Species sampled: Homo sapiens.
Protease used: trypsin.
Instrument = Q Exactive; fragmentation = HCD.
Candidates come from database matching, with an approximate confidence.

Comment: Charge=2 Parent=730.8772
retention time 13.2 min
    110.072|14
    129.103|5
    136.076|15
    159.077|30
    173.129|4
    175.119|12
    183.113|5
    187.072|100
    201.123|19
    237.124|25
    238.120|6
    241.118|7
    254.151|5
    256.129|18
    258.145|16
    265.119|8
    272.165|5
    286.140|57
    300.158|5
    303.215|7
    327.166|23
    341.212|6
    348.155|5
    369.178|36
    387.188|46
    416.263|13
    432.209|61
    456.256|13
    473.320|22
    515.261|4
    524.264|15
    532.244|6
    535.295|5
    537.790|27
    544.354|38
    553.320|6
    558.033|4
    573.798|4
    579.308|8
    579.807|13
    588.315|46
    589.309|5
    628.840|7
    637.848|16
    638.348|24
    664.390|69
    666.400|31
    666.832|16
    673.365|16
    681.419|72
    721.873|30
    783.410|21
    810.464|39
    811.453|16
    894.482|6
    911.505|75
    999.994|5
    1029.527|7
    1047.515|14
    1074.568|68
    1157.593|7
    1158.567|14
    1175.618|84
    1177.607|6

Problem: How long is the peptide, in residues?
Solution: Residues: 12.

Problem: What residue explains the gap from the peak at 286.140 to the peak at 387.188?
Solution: A difference of 101.048 is observed; it matches threonine (T), residue mass 101.048.

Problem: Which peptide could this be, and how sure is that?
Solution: DAVTYTEHAK(+42.01)RK, 90%

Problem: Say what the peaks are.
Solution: 187.07 b2 | 1175.62 y9 | 911.51 y7 | 681.42 y5 | 664.39 y5-NH3 | 1074.57 y8 | 286.14 b3 | 588.32 y9^2+ | 387.19 b4 | 810.46 y6 | 544.35 y4 | 369.18 b4-H2O | 721.87 prec-H2O^2+ | 159.08 a2 | 537.79 y8^2+ | 237.12 int TY-CO | 638.35 y10^2+ isotope | 473.32 y3 | 201.12 int VT | 258.15 a3 | 673.37 y11^2+ | 637.85 y10^2+ | 136.08 imm. Y | 110.07 imm. H | 579.81 y9-NH3^2+ | 456.26 y7^2+ | 265.12 int TY | 579.31 y9-H2O^2+ | 1157.59 y9-H2O | 303.22 y2 | 628.84 y10-H2O^2+ | 894.48 y7-NH3 | 532.24 b5-H2O | 129.10 y1-H2O | 183.11 int VT-H2O | 173.13 int VT-CO

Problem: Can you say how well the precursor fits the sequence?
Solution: Using the theoretical m/z of 730.8782, one obtains an error of -1.4 ppm.

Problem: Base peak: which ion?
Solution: The peak at m/z 187.072 is assigned to b2, which represents the first 2 residues (DA), charge 1+.